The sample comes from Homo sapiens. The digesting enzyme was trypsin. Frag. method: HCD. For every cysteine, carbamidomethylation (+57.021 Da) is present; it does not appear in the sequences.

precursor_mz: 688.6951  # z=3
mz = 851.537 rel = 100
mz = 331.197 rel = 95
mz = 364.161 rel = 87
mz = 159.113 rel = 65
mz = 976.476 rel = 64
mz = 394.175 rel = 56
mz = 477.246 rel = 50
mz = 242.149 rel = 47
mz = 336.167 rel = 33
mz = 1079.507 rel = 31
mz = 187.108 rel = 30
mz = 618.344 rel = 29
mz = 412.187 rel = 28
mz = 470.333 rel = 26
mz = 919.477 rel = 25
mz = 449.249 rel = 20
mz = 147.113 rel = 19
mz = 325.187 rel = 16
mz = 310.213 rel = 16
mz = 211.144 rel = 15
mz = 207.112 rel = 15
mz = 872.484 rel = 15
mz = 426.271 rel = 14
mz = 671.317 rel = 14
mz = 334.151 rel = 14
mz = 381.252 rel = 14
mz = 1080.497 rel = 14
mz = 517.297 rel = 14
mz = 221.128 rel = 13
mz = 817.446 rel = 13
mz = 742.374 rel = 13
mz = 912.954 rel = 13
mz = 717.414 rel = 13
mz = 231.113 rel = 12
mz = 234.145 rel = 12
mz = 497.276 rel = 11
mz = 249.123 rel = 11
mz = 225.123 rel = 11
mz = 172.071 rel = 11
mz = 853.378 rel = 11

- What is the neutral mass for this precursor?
  With 1.00728 as the proton mass, (m/z − 1.00728) × 3 = 2063.063 Da.

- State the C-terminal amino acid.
  K, that is, lysine.

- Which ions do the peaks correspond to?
  y1 +K = 147.113; y2 +S = 234.145; y3 +P = 331.197; y5 +SV = 517.297; y6 +T = 618.344; y7 +V = 717.414; y9 +SD = 919.477; y10 +C = 1079.507; b2 +LQ = 242.149; b8 = 872.484; b2-NH3 = 225.123; PLV internal = 310.213; PLVA internal = 381.252

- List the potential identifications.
  1) LQPLVASYLCSDVTSVPSK, probability 0.99

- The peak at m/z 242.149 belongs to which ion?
  The peak at m/z 242.149 comes from b2, that is, the first 2 residues (LQ), charge 1+.

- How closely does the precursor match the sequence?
  The m/z calculates to 688.6942, so the error is +1.2 ppm.

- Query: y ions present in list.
  y1, y2, y3, y5, y6, y7, y9 and y10.

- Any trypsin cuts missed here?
  No site was missed.